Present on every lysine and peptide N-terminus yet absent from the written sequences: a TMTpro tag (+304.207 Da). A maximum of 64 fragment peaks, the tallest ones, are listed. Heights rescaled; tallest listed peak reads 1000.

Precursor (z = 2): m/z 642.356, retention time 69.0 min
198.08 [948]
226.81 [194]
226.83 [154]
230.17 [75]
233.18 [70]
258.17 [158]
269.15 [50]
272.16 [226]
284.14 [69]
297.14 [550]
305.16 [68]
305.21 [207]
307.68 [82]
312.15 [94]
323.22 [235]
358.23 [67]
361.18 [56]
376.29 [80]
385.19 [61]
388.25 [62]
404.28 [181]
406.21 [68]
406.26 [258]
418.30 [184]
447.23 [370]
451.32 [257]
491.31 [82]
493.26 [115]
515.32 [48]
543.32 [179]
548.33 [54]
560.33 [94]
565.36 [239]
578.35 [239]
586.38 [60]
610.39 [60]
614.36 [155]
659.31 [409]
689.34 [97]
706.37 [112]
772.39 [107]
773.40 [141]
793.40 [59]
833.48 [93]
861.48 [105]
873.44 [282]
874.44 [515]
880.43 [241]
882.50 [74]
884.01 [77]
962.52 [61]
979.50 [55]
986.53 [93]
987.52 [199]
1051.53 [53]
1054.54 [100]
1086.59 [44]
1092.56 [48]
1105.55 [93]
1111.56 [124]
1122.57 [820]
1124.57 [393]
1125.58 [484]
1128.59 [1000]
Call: VSSPWTFR
Estimated confidence: highly likely
Other possibilities: none found
Modified residues: only the fixed ones | Chemical formula: C54[13C]7H91N13[15N]2O15 | Cleavages seen: 6 of 7 | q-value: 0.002 | Source protein: Peptidase C1A papain C-terminal domain-containing protein (Bd3247, Q6MIB8) | Residues the ladder does not order: F7-R8
Interpreted peaks: 880.43 = y7 | 578.35 = b3 | 305.21 = whole tag | 404.28 = b1 | 706.37 = y5 | 861.48 = b5 | 689.34 = y5-NH3 | 560.33 = b3-H2O | 833.48 = a5 | 491.31 = b2 | 376.29 = a1 | 305.16 = y4²⁺ | 406.21 = y3-NH3 | 962.52 = b6 | 793.40 = y6

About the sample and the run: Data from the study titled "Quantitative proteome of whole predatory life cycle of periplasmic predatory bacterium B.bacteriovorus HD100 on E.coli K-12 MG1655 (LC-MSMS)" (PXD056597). Sampled organism(s): Bdellovibrio bacteriovorus HD100. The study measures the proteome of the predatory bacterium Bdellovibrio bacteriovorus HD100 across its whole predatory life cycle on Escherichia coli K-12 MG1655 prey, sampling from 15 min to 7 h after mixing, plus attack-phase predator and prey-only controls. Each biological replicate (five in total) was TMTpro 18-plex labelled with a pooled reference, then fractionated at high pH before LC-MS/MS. Sample details: strain: HD100 and K-12 MG1655; material: cell pellet; genotype: wild type; medium: Ca/HEPES buffer. Proteins were cut into peptides with trypsin. Run on Orbitrap Fusion Lumos.